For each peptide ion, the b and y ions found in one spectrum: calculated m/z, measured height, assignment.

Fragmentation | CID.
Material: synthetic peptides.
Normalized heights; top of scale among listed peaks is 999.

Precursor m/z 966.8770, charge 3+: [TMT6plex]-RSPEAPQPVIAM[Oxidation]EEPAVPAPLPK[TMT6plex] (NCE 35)
342.236; 20 <y4²⁺>
376.276; 50 <y1>
377.755; 10 <y5²⁺>
386.271; 20 <b1>
426.281; 40 <y6²⁺>
473.328; 290 <y2>
475.815; 20 <y7²⁺>
498.277; 20 <b7²⁺>
546.804; 10 <b8²⁺>
559.860; 30 <y9²⁺>
586.413; 20 <y3>
683.465; 220 <y4>
688.903; 40 <y11²⁺>
699.399; 70 <b4>
754.502; 50 <y5>
762.421; 40 <y12²⁺>
797.939; 20 <y13²⁺>
826.437; 80 <b13²⁺>
851.555; 999 <y6>
854.481; 20 <y14²⁺>
867.489; 20 <b6>
890.959; 290 <b14²⁺>
904.016; 40 <y15²⁺>
939.485; 70 <b15²⁺>
950.624; 80 <y7>
952.542; 30 <y16²⁺>
975.004; 130 <b16²⁺>
995.547; 70 <b7>
1016.571; 20 <y17²⁺>
1021.661; 30 <y8>
1024.538; 679 <b17²⁺>
1065.098; 20 <y18²⁺>
1073.064; 20 <b18²⁺>
1092.600; 10 <b8>
1100.616; 50 <y19²⁺>
1108.583; 150 <b19²⁺>
1118.714; 200 <y9>
1157.109; 10 <b20²⁺>
1191.668; 30 <b9>
1247.756; 30 <y10>
1262.178; 20 <b22²⁺>
1304.752; 50 <b10>
1375.790; 30 <b11>
1376.799; 20 <y11>
1523.834; 10 <y12>
1594.871; 10 <y13>
1780.910; 60 <b14>

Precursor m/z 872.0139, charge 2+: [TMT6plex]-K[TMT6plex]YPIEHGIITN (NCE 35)
545.339; 60 <b5²⁺>
587.428; 80 <b1>
613.869; 220 <b6²⁺>
642.379; 629 <b7²⁺>
654.357; 60 <y6>
698.921; 999 <b8²⁺>
750.491; 100 <b2>
755.463; 869 <b9²⁺>
783.400; 70 <y7>
805.987; 110 <b10²⁺>
960.628; 80 <b4>
993.536; 40 <y9>
1089.671; 170 <b5>
1156.600; 30 <y10>
1226.730; 50 <b6>

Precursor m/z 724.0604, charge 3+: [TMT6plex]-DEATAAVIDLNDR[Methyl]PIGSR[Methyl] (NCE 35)
272.166; 20 <y5²⁺>
333.188; 50 <y3>
345.197; 110 <b1>
357.224; 849 <y6²⁺>
414.738; 30 <y7²⁺>
446.272; 80 <y4>
471.759; 20 <y8²⁺>
474.240; 130 <b2>
528.301; 999 <y9²⁺>
543.325; 380 <y5>
545.277; 90 <b3>
585.815; 50 <y10²⁺>
642.357; 30 <y11²⁺>
646.325; 120 <b4>
691.891; 160 <y12²⁺>
713.442; 70 <y6>
717.362; 30 <b5>
762.928; 80 <y14²⁺>
788.399; 470 <b6>
813.452; 120 <y15²⁺>
814.428; 180 <b13²⁺>
828.469; 10 <y7>
848.971; 280 <y16²⁺>
862.954; 10 <b14²⁺>
887.467; 370 <b7>
913.492; 280 <y17²⁺>
919.497; 80 <b15²⁺>
942.512; 10 <y8>
948.007; 100 <b16²⁺>
991.523; 250 <b17²⁺>
1000.551; 250 <b8>
1055.596; 30 <y9>
1115.578; 490 <b9>
1228.662; 30 <b10>
1342.705; 20 <b11>
1457.732; 230 <b12>

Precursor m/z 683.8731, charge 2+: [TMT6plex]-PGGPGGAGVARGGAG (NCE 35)
261.119; 20 <y4>
322.677; 10 <y8²⁺>
327.223; 70 <b1>
358.196; 30 <y9²⁺>
384.244; 60 <b2>
386.707; 50 <y10²⁺>
415.217; 40 <y11²⁺>
417.220; 100 <y5>
441.266; 260 <b3>
463.744; 270 <y12²⁺>
488.258; 120 <y6>
492.254; 70 <y13²⁺>
538.319; 60 <b4>
553.817; 799 <b11²⁺>
582.328; 130 <b12²⁺>
587.326; 130 <y7>
595.340; 190 <b5>
610.839; 220 <b13²⁺>
644.347; 350 <y8>
646.357; 999 <b14²⁺>
652.362; 989 <b6>
715.385; 120 <y9>
723.399; 290 <b7>
772.406; 240 <y10>
780.420; 470 <b8>
829.427; 150 <y11>
879.489; 579 <b9>
926.480; 759 <y12>
950.526; 340 <b10>
983.502; 210 <y13>
1040.523; 20 <y14>
1106.627; 40 <b11>
1220.670; 10 <b13>

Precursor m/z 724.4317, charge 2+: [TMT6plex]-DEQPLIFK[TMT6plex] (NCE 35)
345.197; 270 <b1>
375.260; 10 <y4²⁺>
376.276; 320 <y1>
474.240; 470 <b2>
523.344; 569 <y2>
602.298; 769 <b3>
636.428; 200 <y3>
699.351; 80 <b4>
749.512; 60 <y4>
812.435; 240 <b5>
846.565; 999 <y5>
925.519; 350 <b6>
974.624; 190 <y6>
1072.588; 160 <b7>
1103.666; 140 <y7>

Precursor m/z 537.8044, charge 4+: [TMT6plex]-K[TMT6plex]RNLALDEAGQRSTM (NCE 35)
248.515; 10 <b2³⁺>
338.138; 10 <y3>
340.163; 20 <y6²⁺>
347.903; 30 <b5³⁺>
375.682; 10 <y7²⁺>
385.597; 50 <b6³⁺>
423.940; 999 <b7³⁺>
466.954; 480 <b8³⁺>
485.832; 10 <b4²⁺>
490.633; 470 <b9³⁺>
494.239; 80 <y4>
497.717; 20 <y9²⁺>
509.640; 170 <b10³⁺>
521.350; 110 <b5²⁺>
552.326; 20 <b11³⁺>
577.892; 50 <b6²⁺>
604.360; 60 <b12³⁺>
622.298; 70 <y5>
633.371; 70 <b13³⁺>
635.406; 210 <b7²⁺>
646.319; 10 <y12²⁺>
667.053; 240 <b14³⁺>
679.319; 250 <y6>
699.927; 240 <b8²⁺>
735.446; 80 <b9²⁺>
750.356; 100 <y7>
763.956; 20 <b10²⁺>
879.399; 80 <y8>
994.426; 20 <y9>

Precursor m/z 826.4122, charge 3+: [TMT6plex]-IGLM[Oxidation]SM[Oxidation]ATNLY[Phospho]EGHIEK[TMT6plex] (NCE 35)
343.254; 110 <b1>
376.276; 480 <y1>
378.234; 250 <y4²⁺>
400.276; 40 <b2>
406.745; 190 <y5²⁺>
471.266; 170 <y6²⁺>
505.318; 999 <y2>
513.360; 170 <b3>
592.781; 180 <y7²⁺>
618.402; 709 <y3>
649.323; 150 <y8²⁺>
660.395; 270 <b4>
706.345; 290 <y9²⁺>
747.427; 110 <b5>
755.461; 320 <y4>
756.868; 190 <y10²⁺>
792.387; 490 <y11²⁺>
812.483; 360 <y5>
865.905; 90 <y12²⁺>
894.463; 100 <b6>
909.421; 110 <y13²⁺>
930.417; 689 <b14²⁺>
941.525; 340 <y6>
965.500; 190 <b7>
982.938; 30 <y14²⁺>
986.959; 400 <b15²⁺>
1039.480; 30 <y15²⁺>
1051.480; 310 <b16²⁺>
1066.547; 170 <b8>
1067.991; 140 <y16²⁺>
1180.590; 130 <b9>
1184.555; 220 <y7>
1293.674; 60 <b10>
1297.639; 30 <y8>
1411.682; 30 <y9>
1512.730; 10 <y10>
1536.704; 40 <b11>
1583.767; 10 <y11>
1665.747; 60 <b12>
1722.768; 60 <b13>

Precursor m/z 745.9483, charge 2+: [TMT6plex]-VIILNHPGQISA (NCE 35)
329.239; 60 <b1>
442.323; 90 <b2>
460.300; 50 <b6²⁺>
475.251; 10 <y5>
508.826; 20 <b7²⁺>
525.291; 20 <y10²⁺>
537.337; 130 <b8²⁺>
555.407; 160 <b3>
572.304; 679 <y6>
581.833; 10 <y11²⁺>
601.366; 939 <b9²⁺>
657.908; 669 <b10²⁺>
668.491; 150 <b4>
701.424; 959 <b11²⁺>
709.363; 80 <y7>
782.534; 350 <b5>
823.406; 40 <y8>
919.593; 999 <b6>
936.490; 60 <y9>
1016.645; 10 <b7>
1049.574; 40 <y10>
1073.667; 30 <b8>
1162.658; 90 <y11>
1201.725; 10 <b9>

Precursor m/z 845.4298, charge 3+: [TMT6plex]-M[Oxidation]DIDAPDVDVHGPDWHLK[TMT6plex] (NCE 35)
313.713; 20 <y3²⁺>
376.276; 120 <y1>
377.206; 30 <b1>
406.753; 10 <y4²⁺>
464.266; 20 <y5²⁺>
489.360; 60 <y2>
492.233; 20 <b2>
512.792; 10 <y6²⁺>
541.303; 100 <y7²⁺>
605.317; 20 <b3>
609.833; 70 <y8²⁺>
626.419; 50 <y3>
659.367; 160 <y9²⁺>
716.880; 50 <y10²⁺>
720.344; 70 <b4>
727.345; 70 <b11²⁺>
755.856; 80 <b12²⁺>
766.415; 60 <y11²⁺>
791.381; 90 <b5>
804.382; 90 <b13²⁺>
812.498; 519 <y4>
823.928; 999 <y12²⁺>
861.896; 60 <b14²⁺>
872.454; 30 <y13²⁺>
888.433; 10 <b6>
907.973; 110 <y14²⁺>
927.525; 20 <y5>
954.935; 30 <b15²⁺>
965.486; 30 <y15²⁺>
1003.460; 60 <b7>
1022.029; 60 <y16²⁺>
1023.465; 40 <b16²⁺>
1024.578; 100 <y6>
1080.007; 60 <b17²⁺>
1081.599; 100 <y7>
1102.529; 70 <b8>
1217.556; 60 <b9>
1218.658; 50 <y8>
1316.624; 30 <b10>
1317.727; 20 <y9>
1531.822; 50 <y11>

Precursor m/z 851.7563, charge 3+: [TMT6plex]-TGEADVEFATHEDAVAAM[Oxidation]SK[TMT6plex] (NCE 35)
376.276; 100 <y1>
463.308; 133 <y2>
517.282; 50 <b3>
588.319; 33 <b4>
610.343; 133 <y3>
652.329; 100 <y10²⁺>
681.380; 283 <y4>
694.338; 83 <b11²⁺>
703.346; 300 <b5>
738.372; 17 <y12²⁺>
752.417; 466 <y5>
758.859; 300 <b12²⁺>
802.414; 117 <b6>
811.906; 83 <y13²⁺>
816.373; 633 <b13²⁺>
901.426; 999 <b15²⁺>
922.523; 150 <y7>
925.961; 133 <y15²⁺>
931.457; 250 <b7>
936.944; 733 <b16²⁺>
972.463; 350 <b17²⁺>
983.475; 17 <y16²⁺>
1018.993; 17 <y17²⁺>
1037.550; 200 <y8>
1045.981; 150 <b18²⁺>
1078.525; 117 <b8>
1083.515; 83 <y18²⁺>
1089.497; 83 <b19²⁺>
1149.562; 183 <b9>
1166.592; 166 <y9>
1250.610; 200 <b10>
1303.651; 50 <y10>
1404.699; 17 <y11>

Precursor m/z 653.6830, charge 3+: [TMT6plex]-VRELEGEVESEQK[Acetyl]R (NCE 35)
243.174; 40 <b2²⁺>
301.666; 20 <y4²⁺>
307.695; 90 <b3²⁺>
329.239; 40 <b1>
345.224; 70 <y2>
364.237; 30 <b4²⁺>
428.758; 310 <b5²⁺>
457.269; 140 <b6²⁺>
473.283; 300 <y3>
485.340; 20 <b2>
521.790; 999 <b7²⁺>
523.759; 10 <y8²⁺>
571.324; 400 <b8²⁺>
602.326; 180 <y4>
614.382; 20 <b3>
635.846; 899 <b9²⁺>
679.362; 150 <b10²⁺>
689.358; 689 <y5>
727.466; 20 <b4>
743.883; 430 <b11²⁺>
807.912; 410 <b12²⁺>
815.905; 230 <y13²⁺>
818.400; 619 <y6>
856.509; 110 <b5>
892.965; 320 <b13²⁺>
913.530; 40 <b6>
917.469; 350 <y7>
1042.573; 170 <b7>
1046.511; 50 <y8>
1103.533; 200 <y9>
1141.641; 60 <b8>
1232.575; 20 <y10>
1270.684; 40 <b9>
1345.659; 40 <y11>
1474.702; 10 <y12>
1486.759; 20 <b11>

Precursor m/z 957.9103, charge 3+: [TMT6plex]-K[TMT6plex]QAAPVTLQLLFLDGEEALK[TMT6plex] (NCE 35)
376.276; 170 <y1>
393.766; 10 <b3²⁺>
429.284; 20 <b4²⁺>
489.360; 130 <y2>
527.345; 30 <b6²⁺>
560.397; 130 <y3>
577.869; 70 <b7²⁺>
625.845; 20 <y9²⁺>
634.411; 90 <b8²⁺>
689.440; 160 <y4>
698.440; 380 <b9²⁺>
754.982; 819 <b10²⁺>
786.524; 20 <b3>
802.958; 20 <y12²⁺>
811.524; 999 <b11²⁺>
818.482; 80 <y5>
857.561; 100 <b4>
859.500; 10 <y13²⁺>
875.504; 350 <y6>
885.058; 390 <b12²⁺>
941.600; 220 <b13²⁺>
990.531; 410 <y7>
999.114; 649 <b14²⁺>
1027.624; 140 <b15²⁺>
1053.682; 30 <b6>
1092.146; 350 <b16²⁺>
1103.615; 250 <y8>
1143.151; 10 <y19²⁺>
1154.730; 20 <b7>
1156.667; 350 <b17²⁺>
1192.186; 500 <b18²⁺>
1248.728; 649 <b19²⁺>
1250.683; 280 <y9>
1267.814; 30 <b8>
1363.767; 80 <y10>
1395.872; 20 <b9>
1476.851; 30 <y11>
1508.956; 20 <b10>
1604.910; 10 <y12>
1622.041; 20 <b11>

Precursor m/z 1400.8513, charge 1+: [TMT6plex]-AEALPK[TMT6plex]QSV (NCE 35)
430.250; 40 <b2>
501.287; 80 <b3>
614.371; 180 <b4>
690.435; 20 <y4>
711.424; 10 <b5>
787.488; 999 <y5>
900.572; 110 <y6>
971.609; 160 <y7>
1068.682; 200 <b6>
1100.651; 100 <y8>
1196.740; 350 <b7>
1283.772; 140 <b8>